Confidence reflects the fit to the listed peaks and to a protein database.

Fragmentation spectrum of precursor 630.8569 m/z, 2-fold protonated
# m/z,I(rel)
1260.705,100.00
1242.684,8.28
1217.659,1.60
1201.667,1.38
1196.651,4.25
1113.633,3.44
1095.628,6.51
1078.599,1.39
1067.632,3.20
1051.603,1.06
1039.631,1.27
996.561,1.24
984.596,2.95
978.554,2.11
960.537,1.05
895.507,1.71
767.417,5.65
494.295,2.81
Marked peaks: 494.295 -> y4; 767.417 -> b6; 895.507 -> b7; 978.554 -> b8-18; 996.561 -> b8; 1067.632 -> a9; 1078.599 -> b9-17; 1095.628 -> b9; 1260.705 -> precursor
Top candidate: RPRLEDKTVF
Confidence: strong, 90%
Monoisotopic mass: 1259.6986 Da
Mass error: +0.5 ppm
Cleavages seen: 4 of 9
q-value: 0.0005
From protein: DNA-dependent metalloprotease SPRTN (SPRTN, Q9H040)
Location: 408-417
Precursor neutral mass: 1259.699 Da

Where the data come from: Source organism: Homo sapiens. Experimental condition: strain: C1R.B*07:02; material: B-lymphoblastoid cells; genotype: transfected with HLA-B*07:02; treatment: uninfected; extract: HLA class I peptides immunopurified with W6/32 antibody; fraction: pool 5. Digestion: none; peptides measured without protease treatment. Data were collected on Q Exactive.